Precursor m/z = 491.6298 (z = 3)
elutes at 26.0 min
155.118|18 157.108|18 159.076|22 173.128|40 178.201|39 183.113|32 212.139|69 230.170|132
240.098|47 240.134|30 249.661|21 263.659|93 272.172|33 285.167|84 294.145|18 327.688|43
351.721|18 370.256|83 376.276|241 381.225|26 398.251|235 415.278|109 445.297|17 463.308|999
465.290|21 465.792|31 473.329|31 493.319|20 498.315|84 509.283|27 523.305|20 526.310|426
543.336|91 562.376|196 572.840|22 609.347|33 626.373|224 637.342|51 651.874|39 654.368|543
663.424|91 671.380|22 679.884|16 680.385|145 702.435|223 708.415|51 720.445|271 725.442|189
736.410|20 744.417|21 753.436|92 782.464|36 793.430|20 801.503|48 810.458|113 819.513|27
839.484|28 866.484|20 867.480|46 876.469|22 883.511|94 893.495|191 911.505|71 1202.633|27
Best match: RQLQQVGTVSK[TMT6plex]
Estimated probability: 99%
Not ruled out: none in contention
Modifications: a TMT 6/10/11-plex tag on K11 | Mass error: +0.1 ppm | Explained intensity: 81% | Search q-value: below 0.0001 | Neutral mass: 1471.868 Da
Matched peaks: 376.276 -> y1; 463.308 -> y2; 562.376 -> y3; 663.424 -> y4; 720.445 -> y5; 819.513 -> y6; 285.167 -> b2; 398.251 -> b3; 526.310 -> b4; 263.659 -> b4^2; 654.368 -> b5; 327.688 -> b5^2; 753.436 -> b6; 810.458 -> b7; 911.505 -> b8; 445.297 -> y2-H2O; 702.435 -> y5-H2O; 351.721 -> y5-H2O^2; 801.503 -> y6-H2O; 465.290 -> y7-H2O^2; 381.225 -> b3-NH3; 509.283 -> b4-NH3; 637.342 -> b5-NH3; 736.410 -> b6-NH3; 793.430 -> b7-NH3; 893.495 -> b8-H2O; 370.256 -> a3; 498.315 -> a4; 626.373 -> a5; 725.442 -> a6; 782.464 -> a7; 883.511 -> a8; 159.076 -> int. GT; 230.170 -> intact tag

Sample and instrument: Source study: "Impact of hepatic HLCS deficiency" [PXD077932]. The sample was prepared from Mus musculus. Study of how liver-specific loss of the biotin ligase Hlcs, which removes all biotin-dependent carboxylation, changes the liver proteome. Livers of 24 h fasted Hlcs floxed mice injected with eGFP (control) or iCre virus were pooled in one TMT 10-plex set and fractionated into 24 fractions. Experimental condition: run type: fraction series; material: liver; genotype: Hlcs floxed; time: 24 h fasted; tmt mix: eGFP-injected control and iCre-injected Hlcs liver knockout; fraction: 21. Proteins were cut into peptides with trypsin. MS2 spectra: HCD, acquired on Orbitrap Fusion Lumos.